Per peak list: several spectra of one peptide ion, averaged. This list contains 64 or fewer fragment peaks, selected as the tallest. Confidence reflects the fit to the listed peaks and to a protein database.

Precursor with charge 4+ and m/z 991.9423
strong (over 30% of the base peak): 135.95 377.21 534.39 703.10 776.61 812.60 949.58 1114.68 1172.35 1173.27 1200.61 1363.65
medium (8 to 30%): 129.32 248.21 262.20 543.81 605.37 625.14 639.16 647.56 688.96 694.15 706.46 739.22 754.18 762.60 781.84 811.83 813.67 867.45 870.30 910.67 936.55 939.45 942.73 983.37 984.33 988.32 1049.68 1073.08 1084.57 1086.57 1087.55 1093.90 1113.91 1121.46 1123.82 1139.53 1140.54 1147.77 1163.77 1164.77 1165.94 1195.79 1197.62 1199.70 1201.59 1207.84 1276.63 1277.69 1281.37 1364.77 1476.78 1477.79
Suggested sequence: FNDFYHDTVHQFAPTYNEYVLYNHNEGDSAQTK, 0.99
Modified residues: none
Chemical formula: C179H242N46O58
Intensity explained: 58%
Cleavages seen: 22 of 32
Order not shown by the fragments: F1-N2, F4-Y5, H6-D7, T8-V9, Y16-N17, N25-E26, G27-D28, S29-Q31, T32-K33
Fragment matches: 703.10 b11++ | 1172.35 y20++ | 776.61 b12++ | 949.58 y9 | 534.39 y5 | 1363.65 y12 | 377.21 b3 | 1200.61 y11 | 1093.90 y28+++ | 1207.84 y21++ | 1281.37 y22++ | 1276.63 b10 | 248.21 y2 | 1086.57 y10 | 1139.53 b9 | 1476.78 y13 | 1477.79 y13 M+1 | 706.46 y7 | 1277.69 b10 M+1 | 1364.77 y12 M+1 | 1140.54 b9 M+1 | 262.20 b2 | 1049.68 b17++ | 1073.08 y18++ | 1201.59 y11 M+1 | 781.84 y20+++ | 939.45 b7 | 1195.79 b19++ | 543.81 y10++ | 1087.55 y10 M+1 | 1121.46 b9-H2O | 1123.82 y19++ | 1113.91 b18++

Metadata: This one is from Zea mays. Ion dissociation was performed by HCD. Expect fragment mass errors of up to 0.5 m/z.